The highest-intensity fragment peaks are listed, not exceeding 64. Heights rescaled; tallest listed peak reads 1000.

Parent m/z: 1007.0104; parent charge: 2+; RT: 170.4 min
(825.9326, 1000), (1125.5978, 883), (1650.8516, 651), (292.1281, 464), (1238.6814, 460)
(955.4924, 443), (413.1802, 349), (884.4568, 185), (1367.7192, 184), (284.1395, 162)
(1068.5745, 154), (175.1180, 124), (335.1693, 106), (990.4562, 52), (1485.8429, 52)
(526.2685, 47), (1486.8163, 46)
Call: YAGAPWELGLAETHQTLR
ID confidence: 0.99
Close rivals: none
Modifications: none
Elemental formula: C91H137N25O27
Theoretical neutral mass: 2012.0116 Da
Cleavages seen: 9 of 17
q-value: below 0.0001
Species: Pseudomonas putida
Precursor neutral mass: 2012.006 Da
Labelled peaks: y1 (175.12) | internal-PW (284.14) | b3 (292.13) | internal-PWE (413.18) | y14^2 (825.93) | y7 (884.46) | y8 (955.49) | y9 (1068.57) | y10 (1125.60) | y11 (1238.68) | y12 (1367.72) | y14 (1650.85)

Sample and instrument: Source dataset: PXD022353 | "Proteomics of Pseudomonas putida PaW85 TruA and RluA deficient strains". Species sampled: Pseudomonas putida KT2440. Conditions of this sample: strain: PaW85 (KT2440 isogenic); material: whole cells; genotype: rluA deletion; medium: M9 glucose + casamino acids; time: mid-log phase. enzyme=trypsin. The data come from LTQ Orbitrap XL.